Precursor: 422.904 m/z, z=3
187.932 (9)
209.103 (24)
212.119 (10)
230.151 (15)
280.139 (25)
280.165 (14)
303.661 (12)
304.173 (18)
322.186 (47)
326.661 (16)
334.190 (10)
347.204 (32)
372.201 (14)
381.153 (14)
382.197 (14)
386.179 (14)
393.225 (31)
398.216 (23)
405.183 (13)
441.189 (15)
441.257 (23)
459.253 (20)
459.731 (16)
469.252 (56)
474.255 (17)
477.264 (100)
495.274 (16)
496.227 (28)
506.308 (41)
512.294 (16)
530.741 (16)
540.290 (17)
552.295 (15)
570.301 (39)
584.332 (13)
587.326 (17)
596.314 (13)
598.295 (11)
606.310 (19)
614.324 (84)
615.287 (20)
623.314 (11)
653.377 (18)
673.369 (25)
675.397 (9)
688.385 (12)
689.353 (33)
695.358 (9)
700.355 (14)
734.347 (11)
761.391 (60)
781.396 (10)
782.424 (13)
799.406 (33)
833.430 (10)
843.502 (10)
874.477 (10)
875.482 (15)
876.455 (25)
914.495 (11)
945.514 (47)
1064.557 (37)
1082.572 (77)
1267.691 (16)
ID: LAHALFHTQTK, probability 99%
Formula: C58H91N17O15 | Calculated monoisotopic mass: 1265.6881 Da | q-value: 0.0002 | Species: Mus musculus | Observed mass: 1265.690 Da | Residues whose order the peaks leave open: L1-A2, T8-K11
Marked peaks:
209.103	int AH
230.151	y2-H2O
280.139	int AHA
304.173	b3-H2O
322.186	b3
386.179	int FHT
393.225	b4
398.216	int LFH
459.253	y4-H2O
469.252	int HALF
477.264	y4
506.308	b5
596.314	y5-H2O
614.324	y5
653.377	b6
761.391	y6
874.477	y7
945.514	y8
1064.557	y9-H2O
1082.572	y9

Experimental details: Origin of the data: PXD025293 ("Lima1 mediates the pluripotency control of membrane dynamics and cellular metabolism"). Taxon: Mus musculus. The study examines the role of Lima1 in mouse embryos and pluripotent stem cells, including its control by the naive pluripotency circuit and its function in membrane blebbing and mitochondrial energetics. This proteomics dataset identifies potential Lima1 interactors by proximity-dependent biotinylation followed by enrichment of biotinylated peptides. Experimental condition: treatment: proximity-dependent biotinylation of Lima1 interactors; extract: anti-biotin antibody enrichment of biotinylated peptides. The peptides result from digestion with trypsin. MS instrument: timsTOF Pro. Multiply charged fragments may be listed at their singly charged m/z, since the data were charge-deconvoluted.